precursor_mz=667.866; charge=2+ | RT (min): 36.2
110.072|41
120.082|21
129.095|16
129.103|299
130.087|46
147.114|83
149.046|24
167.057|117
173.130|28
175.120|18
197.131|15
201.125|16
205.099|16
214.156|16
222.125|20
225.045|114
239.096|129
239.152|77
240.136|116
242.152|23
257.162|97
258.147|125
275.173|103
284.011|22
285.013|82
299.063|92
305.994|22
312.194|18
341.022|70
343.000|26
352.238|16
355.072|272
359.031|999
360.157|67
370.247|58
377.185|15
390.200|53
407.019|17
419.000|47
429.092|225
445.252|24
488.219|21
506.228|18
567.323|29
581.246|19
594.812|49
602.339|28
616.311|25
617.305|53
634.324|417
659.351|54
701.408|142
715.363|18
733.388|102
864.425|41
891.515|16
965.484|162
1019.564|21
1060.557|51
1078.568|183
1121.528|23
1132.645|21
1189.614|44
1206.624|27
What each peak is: y_1+ at 147.11; y_2+ at 275.17; y_3+ at 390.20; y_5+ at 634.32; y_6+ at 733.39; y_7+ at 864.43; y_8+ at 965.48; y_9+ at 1078.57; y_10+ at 1206.62; b_2+ at 257.16; b_3+ at 370.25; b_5+ at 602.34; b_6+ at 701.41; b_9+ at 1060.56; b_10++ at 594.81; y_1-H2O+ at 129.10; y_1-NH3+ at 130.09; y_2-NH3+ at 258.15; y_5-H2O+ at 616.31; y_5-NH3+ at 617.31; y_10-NH3+ at 1189.61; b_2-H2O+ at 239.15; b_2-NH3+ at 240.14; b_3-H2O+ at 352.24; p-NH3++ at 659.35; int. VP at 197.13; int. QI-CO at 214.16; int. QI at 242.15; int. PFD at 360.16; int. ITMV at 445.25; int. PFDQ at 488.22; imm F at 120.08
Candidate: KQITMVPFDQK
ID confidence: 0.99
Elemental formula: C60H99N15O17S | Monoisotopic mass: 1333.7064 Da | Organism: Homo sapiens | Neutral mass: 1333.717 Da | Residues the ladder does not order: P7-F8

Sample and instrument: This one is from Homo sapiens. MS/MS fragmentation: HCD.